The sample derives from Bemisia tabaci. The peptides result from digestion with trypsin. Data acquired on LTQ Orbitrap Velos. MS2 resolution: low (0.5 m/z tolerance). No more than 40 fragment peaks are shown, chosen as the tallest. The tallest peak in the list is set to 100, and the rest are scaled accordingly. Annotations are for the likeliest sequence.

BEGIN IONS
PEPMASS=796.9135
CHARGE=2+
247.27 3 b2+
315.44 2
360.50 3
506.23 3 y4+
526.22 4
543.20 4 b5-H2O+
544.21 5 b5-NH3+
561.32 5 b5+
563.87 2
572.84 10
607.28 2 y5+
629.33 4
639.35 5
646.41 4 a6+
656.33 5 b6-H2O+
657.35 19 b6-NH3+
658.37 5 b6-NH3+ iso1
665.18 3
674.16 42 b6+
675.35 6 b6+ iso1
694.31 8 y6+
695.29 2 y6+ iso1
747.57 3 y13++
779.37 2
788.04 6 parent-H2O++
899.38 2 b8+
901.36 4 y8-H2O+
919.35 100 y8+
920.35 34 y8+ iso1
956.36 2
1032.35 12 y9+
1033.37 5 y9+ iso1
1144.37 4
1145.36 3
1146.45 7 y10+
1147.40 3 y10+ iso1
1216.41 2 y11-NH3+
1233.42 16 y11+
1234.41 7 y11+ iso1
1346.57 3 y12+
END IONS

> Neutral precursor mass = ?
Neutral mass = 2 × (m/z − 1.00728) = 1591.812 Da.

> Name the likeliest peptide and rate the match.
VFISNLPQSTTEEK [almost certain, 99%]

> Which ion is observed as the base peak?
You are looking at y8+ at m/z 919.35, which corresponds to the last 8 residues (PQSTTEEK), charge 1+.